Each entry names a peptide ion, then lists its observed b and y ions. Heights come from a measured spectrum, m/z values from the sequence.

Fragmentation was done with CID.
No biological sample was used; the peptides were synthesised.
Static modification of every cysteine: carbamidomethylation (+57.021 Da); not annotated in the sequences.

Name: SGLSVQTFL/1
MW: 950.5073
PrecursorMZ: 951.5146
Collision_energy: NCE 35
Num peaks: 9
380.2180 4 y3
444.2453 2 b5
508.2766 32 y4
572.3038 20 b6
607.3450 7 y5
673.3515 36 b7
807.4611 5 y7
820.4199 100 b8
864.4825 2 y8

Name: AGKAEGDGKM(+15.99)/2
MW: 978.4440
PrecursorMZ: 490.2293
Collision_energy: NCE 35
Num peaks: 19
166.0532 32 y1
229.1239 1 b5^2+
257.1608 17 b3
294.1482 6 y2
328.1979 43 b4
351.1697 66 y3
407.7063 18 b9^2+
426.2000 65 y8^2+
454.7108 39 y9^2+
457.2405 73 b5
466.1966 10 y4
514.2620 8 b6
523.2181 65 y5
629.2889 70 b7
652.2607 83 y6
686.3104 14 b8
723.2978 88 y7
814.4053 100 b9
851.3928 2 y8

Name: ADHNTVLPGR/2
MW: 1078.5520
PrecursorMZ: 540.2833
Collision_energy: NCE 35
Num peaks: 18
175.1190 5 y1
187.0713 1 b2
232.1404 1 y2
270.1141 2 b5^2+
271.1765 1 y5^2+
324.1302 13 b3
329.1932 53 y3
424.7167 2 b8^2+
438.1732 31 b4
442.2773 44 y4
447.2512 100 y8^2+
504.7647 9 y9^2+
638.2892 32 b6
642.3933 34 y6
751.3734 43 b7
756.4363 33 y7
848.4261 1 b8
905.4476 2 b9

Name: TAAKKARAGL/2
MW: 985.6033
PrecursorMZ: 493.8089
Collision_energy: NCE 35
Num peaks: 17
173.0921 9 b2
244.1292 4 b3
308.2005 2 y6^2+
364.2323 2 b7^2+
372.2242 31 b4
399.7509 8 b8^2+
407.7665 86 y8^2+
416.2616 12 y4
428.2616 15 b9^2+
443.2851 15 y9^2+
487.2987 34 y5
500.3191 2 b5
571.3562 3 b6
615.3937 100 y6
727.4573 3 b7
743.4886 19 y7
814.5258 15 y8

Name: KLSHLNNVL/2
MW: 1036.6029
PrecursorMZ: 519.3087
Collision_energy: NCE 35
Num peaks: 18
231.1703 3 y2
242.1863 4 b2
329.2183 2 b3
355.2032 2 y6^2+
398.7192 2 y7^2+
404.2272 11 b7^2+
453.7614 100 b8^2+
455.2613 5 y8^2+
459.2562 4 y4
466.2773 9 b4
572.3402 5 y5
579.3613 7 b5
693.4042 3 b6
709.3992 3 y6
796.4312 4 y7
807.4471 5 b7
906.5156 2 b8
909.5153 4 y8

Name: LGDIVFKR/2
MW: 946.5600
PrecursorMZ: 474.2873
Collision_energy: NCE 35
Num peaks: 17
171.1128 6 b2
175.1190 16 y1
275.1790 3 y4^2+
286.1397 58 b3
303.2139 11 y2
331.7210 32 y5^2+
389.2345 38 y6^2+
399.2238 12 b4
417.7452 95 y7^2+
450.2823 72 y3
498.2922 8 b5
549.3508 100 y4
645.3607 4 b6
662.4348 30 y5
773.4556 2 b7
777.4617 15 y6
834.4832 16 y7

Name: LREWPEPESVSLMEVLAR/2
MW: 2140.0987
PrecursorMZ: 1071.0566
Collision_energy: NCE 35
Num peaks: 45
359.2401 1 y3
399.2350 5 b3
458.3085 12 y4
562.7722 2 b9^2+
585.3143 10 b4
587.3511 3 y5
612.3064 2 b10^2+
617.3290 2 y11^2+
655.8224 2 b11^2+
665.8554 5 y12^2+
682.3671 4 b5
712.3644 3 b12^2+
718.3916 5 y6
730.3767 2 y13^2+
777.8847 3 b13^2+
778.9031 3 y14^2+
811.4097 56 b6
831.4757 6 y7
842.4060 7 b14^2+
871.9427 5 y15^2+
891.9402 4 b15^2+
908.4625 4 b7
918.5077 14 y8
936.4641 12 y16^2+
948.4822 3 b16^2+
984.0008 7 b17^2+
1014.5146 10 y17^2+
1017.5761 11 y9
1037.5051 31 b8
1104.6082 31 y10
1124.5371 3 b9
1223.6055 6 b10
1233.6508 2 y11
1310.6376 5 b11
1330.7035 100 y12
1423.7216 8 b12
1459.7461 7 y13
1554.7621 6 b13
1556.7988 55 y14
1683.8047 23 b14
1742.8782 15 y15
1782.8730 4 b15
1871.9208 9 y16
1895.9572 4 b16
1966.9943 14 b17

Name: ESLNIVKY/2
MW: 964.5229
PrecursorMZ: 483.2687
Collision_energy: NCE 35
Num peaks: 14
182.0812 64 y1
217.0819 3 b2
310.1761 100 y2
375.2314 6 y6^2+
392.7318 4 b7^2+
409.2445 99 y3
418.7475 3 y7^2+
444.2089 3 b4
522.3286 23 y4
557.2930 8 b5
636.3715 10 y5
656.3614 22 b6
749.4556 6 y6
784.4564 29 b7

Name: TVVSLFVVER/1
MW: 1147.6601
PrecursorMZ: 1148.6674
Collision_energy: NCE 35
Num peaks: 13
387.2238 22 b4
403.2299 25 y3
500.3079 38 b5
502.2984 53 y4
647.3763 91 b6
649.3668 56 y5
746.4447 75 b7
762.4509 100 y6
845.5131 25 b8
849.4828 59 y7
948.5513 41 y8
974.5557 16 b9
1047.6198 41 y9

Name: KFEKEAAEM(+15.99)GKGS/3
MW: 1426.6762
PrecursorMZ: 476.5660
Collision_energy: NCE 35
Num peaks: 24
163.0713 3 y2
276.1707 2 b2
312.6365 2 y6^2+
348.1878 13 y4
367.1976 2 b6^2+
383.6736 4 y8^2+
402.7162 3 b7^2+
405.2133 4 b3
467.2375 4 b8^2+
495.2232 17 y5
512.2424 13 y10^2+
533.3082 5 b4
540.7551 2 b9^2+
569.2659 10 b10^2+
576.7637 33 y11^2+
624.2657 10 y6
633.3134 25 b11^2+
650.2979 100 y12^2+
662.3508 8 b5
695.3029 8 y7
733.3879 3 b6
766.3400 4 y8
804.4250 1 b7
895.3826 2 y9

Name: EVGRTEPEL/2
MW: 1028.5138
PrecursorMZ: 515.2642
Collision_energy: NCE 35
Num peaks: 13
229.1183 3 b2
261.1445 3 y2
358.1973 100 y3
385.1956 3 b7^2+
442.2408 2 b4
449.7169 44 b8^2+
450.7429 3 y8^2+
487.2399 8 y4
588.2875 2 y5
672.3311 21 b6
769.3839 3 b7
801.4101 13 y7
898.4265 6 b8

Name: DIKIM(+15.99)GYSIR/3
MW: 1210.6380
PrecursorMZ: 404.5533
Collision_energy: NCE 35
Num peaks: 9
229.1183 7 b2
309.1700 2 b5^2+
375.2350 10 y3
419.2124 2 b7^2+
428.2233 3 y7^2+
492.2708 100 y8^2+
548.8128 1 y9^2+
595.3198 3 y5
674.3542 1 b6

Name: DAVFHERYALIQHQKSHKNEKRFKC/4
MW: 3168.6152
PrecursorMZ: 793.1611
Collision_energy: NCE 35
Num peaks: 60
286.1397 5 b3
369.7076 4 y5^2+
428.2090 4 b7^2+
454.2119 4 y3
487.9296 4 y11^3+
491.2504 4 y7^2+
509.7407 11 b8^2+
545.2593 38 b9^2+
555.2979 12 y8^2+
570.2671 7 b5
576.3021 12 y13^3+
601.8013 23 b10^2+
610.3130 5 y4
612.9883 12 b15^3+
618.9883 5 y14^3+
623.8273 7 y9^2+
641.9990 4 b16^3+
656.6830 9 y15^3+
658.3433 18 b11^2+
667.3433 14 y10^2+
687.6853 7 b17^3+
694.3777 4 y16^3+
699.3097 9 b6
718.0567 11 y17^3+
722.3726 43 b12^2+
730.3836 43 b18^3+
731.3908 21 y11^2+
738.4080 23 y5
768.3979 7 b19^3+
772.4112 11 y18^3+
795.4201 2 y12^2+
811.4121 11 b20^3+
824.4449 12 y19^3+
854.1104 16 b21^3+
855.4108 23 b7
863.9495 54 y13^2+
867.4506 27 y6
906.1442 5 b22^3+
913.1454 59 y21^3+
918.9788 30 b15^2+
927.9788 21 y14^2+
955.1669 5 b23^3+
962.4948 100 b16^2+
981.4935 23 y7
984.5209 20 y15^2+
995.1910 25 y23^3+
997.8653 55 b24^3+
1018.4741 2 b8
1031.0243 12 b17^2+
1041.0629 11 y16^2+
1076.5814 4 y17^2+
1089.5112 5 b9
1095.0718 5 b18^2+
1109.5884 5 y8
1158.1132 4 y18^2+
1202.5953 11 b10
1216.6145 4 b20^2+
1315.6793 9 b11
1333.6793 4 y10
1443.7379 7 b12

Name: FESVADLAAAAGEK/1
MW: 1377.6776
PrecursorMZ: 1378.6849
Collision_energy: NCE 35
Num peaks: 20
404.2140 8 y4
463.2187 2 b4
475.2511 20 y5
534.2559 2 b5
546.2882 44 y6
617.3253 44 y7
649.2828 3 b6
730.4094 100 y8
762.3668 4 b7
833.4039 9 b8
845.4363 31 y9
904.4411 18 b9
916.4734 36 y10
975.4782 24 b10
1015.5419 8 y11
1046.5153 14 b11
1102.5739 69 y12
1103.5367 9 b12
1231.6165 2 y13
1232.5793 14 b13